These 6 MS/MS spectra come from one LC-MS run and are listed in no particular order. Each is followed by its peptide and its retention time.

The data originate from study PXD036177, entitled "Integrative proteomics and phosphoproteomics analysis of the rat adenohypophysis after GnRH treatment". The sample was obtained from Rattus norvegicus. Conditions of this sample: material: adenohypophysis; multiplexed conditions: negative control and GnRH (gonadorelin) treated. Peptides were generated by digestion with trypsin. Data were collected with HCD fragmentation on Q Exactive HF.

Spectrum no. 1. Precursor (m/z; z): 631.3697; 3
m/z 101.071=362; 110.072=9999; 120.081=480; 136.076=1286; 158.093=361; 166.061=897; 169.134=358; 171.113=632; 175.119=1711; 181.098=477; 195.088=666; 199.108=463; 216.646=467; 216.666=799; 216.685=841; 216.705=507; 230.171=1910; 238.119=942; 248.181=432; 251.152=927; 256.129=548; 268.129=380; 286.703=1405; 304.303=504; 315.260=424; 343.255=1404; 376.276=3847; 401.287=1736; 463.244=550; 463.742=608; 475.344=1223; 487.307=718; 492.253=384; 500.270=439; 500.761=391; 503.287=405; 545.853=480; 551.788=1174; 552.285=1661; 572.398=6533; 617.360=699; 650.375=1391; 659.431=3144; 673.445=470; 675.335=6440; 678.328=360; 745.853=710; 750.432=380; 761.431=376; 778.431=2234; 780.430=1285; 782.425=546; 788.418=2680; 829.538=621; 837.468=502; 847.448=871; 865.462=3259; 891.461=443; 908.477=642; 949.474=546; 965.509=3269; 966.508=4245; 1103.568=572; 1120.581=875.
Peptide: [TMT6plex]-ISGYQSPTGLSPVK[TMT6plex] - very strong
Matched peaks:
101.071: Q immonium
136.076: Y immonium
230.171: cleaved tag
238.119: int. PTG-H2O
256.129: int. PTG
286.703: y3^2+
315.260: a1
343.255: b1
376.276: y1
475.344: y2
487.307: b3
572.398: y3
650.375: b4
659.431: y4
750.432: a5
778.431: b5
829.538: y6
837.468: a6
847.448: b6-H2O
865.462: b6
1103.568: b9-NH3
1120.581: b9
RT: 40.6 min

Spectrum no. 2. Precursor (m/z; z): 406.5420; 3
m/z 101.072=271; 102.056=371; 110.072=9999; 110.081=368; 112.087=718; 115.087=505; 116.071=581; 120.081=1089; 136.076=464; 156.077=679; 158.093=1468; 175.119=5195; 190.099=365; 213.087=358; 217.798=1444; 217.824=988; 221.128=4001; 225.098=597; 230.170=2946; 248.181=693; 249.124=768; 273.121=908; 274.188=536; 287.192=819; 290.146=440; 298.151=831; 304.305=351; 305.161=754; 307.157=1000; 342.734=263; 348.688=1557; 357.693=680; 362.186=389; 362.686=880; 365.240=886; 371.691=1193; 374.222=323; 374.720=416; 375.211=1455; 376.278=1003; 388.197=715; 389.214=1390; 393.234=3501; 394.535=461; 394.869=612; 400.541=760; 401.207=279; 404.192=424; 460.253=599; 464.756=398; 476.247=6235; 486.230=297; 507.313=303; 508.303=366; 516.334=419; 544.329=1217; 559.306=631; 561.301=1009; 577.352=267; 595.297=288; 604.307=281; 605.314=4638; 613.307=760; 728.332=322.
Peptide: [TMT6plex]-YPN[Deamidated]HSVDR - very strong
Matched peaks:
110.072: H immonium
112.087: R-NH3 immonium
136.076: Y immonium
158.093: y1-NH3
175.119: y1
213.087: int. PN[Deamidated]
225.098: int. HS
230.170: cleaved tag
273.121: y2-NH3
290.146: y2
298.151: y5-H2O^2+
307.157: y5^2+
362.686: b4-H2O^2+
365.240: a1
371.691: b4^2+
389.214: y3
393.234: b1
400.541: parent-H2O^3+
404.192: y7-H2O^2+
476.247: y4
595.297: y5-H2O
605.314: b3
613.307: y5
728.332: y6
RT: 12.5 min

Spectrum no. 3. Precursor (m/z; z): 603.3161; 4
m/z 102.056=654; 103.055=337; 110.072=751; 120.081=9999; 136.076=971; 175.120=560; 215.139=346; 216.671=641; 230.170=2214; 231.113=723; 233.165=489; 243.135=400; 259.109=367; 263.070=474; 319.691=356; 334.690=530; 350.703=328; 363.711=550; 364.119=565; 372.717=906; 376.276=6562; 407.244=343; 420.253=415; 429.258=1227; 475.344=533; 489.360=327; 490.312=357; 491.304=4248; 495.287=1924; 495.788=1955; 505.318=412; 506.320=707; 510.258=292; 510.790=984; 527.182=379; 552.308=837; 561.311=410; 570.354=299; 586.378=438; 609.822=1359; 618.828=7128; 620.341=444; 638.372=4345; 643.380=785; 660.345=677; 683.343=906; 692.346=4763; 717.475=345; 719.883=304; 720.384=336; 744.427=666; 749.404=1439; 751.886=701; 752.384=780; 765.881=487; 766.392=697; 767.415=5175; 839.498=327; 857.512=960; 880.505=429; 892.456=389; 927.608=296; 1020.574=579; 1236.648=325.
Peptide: [TMT6plex]-YIHTLYTDM[Oxidation]FIEFDK[TMT6plex] - very strong
Matched peaks:
102.056: E immonium
110.072: H immonium
120.081: F immonium
136.076: Y immonium
215.139: int. TL
230.170: cleaved tag
243.135: int. IE
263.070: int. DM[Oxidation]
319.691: y3^2+
363.711: b4-H2O^2+
364.119: int. TDM[Oxidation]
372.717: b4^2+
376.276: y1
420.253: b5-H2O^2+
429.258: b5^2+
491.304: y2
506.320: b2
510.790: b6^2+
527.182: int. YTDM[Oxidation]
552.308: b7-H2O^2+
561.311: b7^2+
609.822: b8-H2O^2+
618.828: b8^2+
638.372: y3
643.380: b3
683.343: b9-H2O^2+
692.346: b9^2+
744.427: b4
749.404: y4-H2O
765.881: b10^2+
767.415: y4
839.498: b5-H2O
857.512: b5
880.505: y5
1020.574: b6
1236.648: b8
RT: 47.9 min

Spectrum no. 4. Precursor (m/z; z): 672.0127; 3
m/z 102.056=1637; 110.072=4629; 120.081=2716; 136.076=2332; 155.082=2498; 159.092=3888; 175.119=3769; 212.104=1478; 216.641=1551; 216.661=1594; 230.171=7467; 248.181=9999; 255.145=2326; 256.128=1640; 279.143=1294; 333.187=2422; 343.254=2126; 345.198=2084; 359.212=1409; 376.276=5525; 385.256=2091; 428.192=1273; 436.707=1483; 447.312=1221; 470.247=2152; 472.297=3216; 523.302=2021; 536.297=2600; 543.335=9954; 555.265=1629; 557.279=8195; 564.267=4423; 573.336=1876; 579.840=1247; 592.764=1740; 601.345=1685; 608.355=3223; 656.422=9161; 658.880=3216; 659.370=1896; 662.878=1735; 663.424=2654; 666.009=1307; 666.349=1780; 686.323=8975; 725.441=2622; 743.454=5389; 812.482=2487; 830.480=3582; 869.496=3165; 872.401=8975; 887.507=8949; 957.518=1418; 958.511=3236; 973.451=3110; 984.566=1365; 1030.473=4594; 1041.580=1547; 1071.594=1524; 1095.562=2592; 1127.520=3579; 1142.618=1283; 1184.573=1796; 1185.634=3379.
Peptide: [TMT6plex]-LEALSSGPGTWESHSAR - very strong
Matched peaks:
102.056: E immonium
110.072: H immonium
155.082: int. GP
159.092: W immonium
175.119: y1
212.104: int. GPG
230.171: cleaved tag
256.128: int. PGT
279.143: y5^2+
333.187: y3
343.254: b1
428.192: y7-NH3^2+
436.707: y7^2+
470.247: y4
472.297: b2
543.335: b3
555.265: y10-H2O^2+
557.279: y5
564.267: y10^2+
656.422: b4
666.009: parent-H2O^3+
666.349: parent-H2O^3+ 13C
686.323: y6
725.441: b5-H2O
743.454: b5
812.482: b6-H2O
830.480: b6
869.496: b7-H2O
872.401: y7
887.507: b7
973.451: y8
984.566: b8
1030.473: y9
1041.580: b9
1127.520: y10
1142.618: b10
RT: 36.9 min

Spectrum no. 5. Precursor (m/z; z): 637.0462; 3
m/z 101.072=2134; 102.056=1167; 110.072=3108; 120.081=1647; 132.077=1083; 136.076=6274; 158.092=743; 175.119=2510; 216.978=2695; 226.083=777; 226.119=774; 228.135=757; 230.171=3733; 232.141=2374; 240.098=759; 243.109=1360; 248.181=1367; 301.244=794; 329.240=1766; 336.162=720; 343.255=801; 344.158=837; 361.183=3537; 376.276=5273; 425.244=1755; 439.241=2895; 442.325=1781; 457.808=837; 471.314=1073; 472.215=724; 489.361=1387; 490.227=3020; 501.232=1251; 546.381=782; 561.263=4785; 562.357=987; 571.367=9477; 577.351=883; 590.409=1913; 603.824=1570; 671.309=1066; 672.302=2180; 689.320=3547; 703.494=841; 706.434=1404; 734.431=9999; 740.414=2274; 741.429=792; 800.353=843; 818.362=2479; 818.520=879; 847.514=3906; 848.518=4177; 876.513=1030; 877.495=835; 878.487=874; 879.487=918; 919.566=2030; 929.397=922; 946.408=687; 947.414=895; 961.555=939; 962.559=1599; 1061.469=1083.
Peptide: [TMT6plex]-LQPGDHLTDITLK[TMT6plex] - very strong
Matched peaks:
101.072: Q immonium
110.072: H immonium
230.171: cleaved tag
343.255: b1
376.276: y1
439.241: b6^2+
471.314: b2
489.361: y2
590.409: y3
603.824: b9^2+
703.494: y4
740.414: b5
818.520: y5
919.566: y6
RT: 42.8 min

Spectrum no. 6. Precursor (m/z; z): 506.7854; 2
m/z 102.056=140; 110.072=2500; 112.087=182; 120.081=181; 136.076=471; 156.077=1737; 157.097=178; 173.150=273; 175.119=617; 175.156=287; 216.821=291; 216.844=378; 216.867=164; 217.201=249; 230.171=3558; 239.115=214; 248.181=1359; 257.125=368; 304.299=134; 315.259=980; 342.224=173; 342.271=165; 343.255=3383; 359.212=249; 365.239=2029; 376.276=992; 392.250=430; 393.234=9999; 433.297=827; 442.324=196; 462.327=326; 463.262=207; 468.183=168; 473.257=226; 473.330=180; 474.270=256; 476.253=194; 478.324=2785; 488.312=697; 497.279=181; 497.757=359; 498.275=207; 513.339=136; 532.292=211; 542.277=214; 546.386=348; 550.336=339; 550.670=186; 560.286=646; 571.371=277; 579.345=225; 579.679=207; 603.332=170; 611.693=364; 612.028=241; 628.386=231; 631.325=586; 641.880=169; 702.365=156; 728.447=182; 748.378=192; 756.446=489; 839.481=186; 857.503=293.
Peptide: [TMT6plex]-LVEGQTH - very strong
Matched peaks:
102.056: E immonium
110.072: H immonium
156.077: y1
230.171: cleaved tag
239.115: y2-H2O
257.125: y2
315.259: a1
343.255: b1
442.324: b2
498.275: parent-NH3^2+
571.371: b3
628.386: b4
728.447: a5
756.446: b5
839.481: b6-H2O
RT: 17.3 min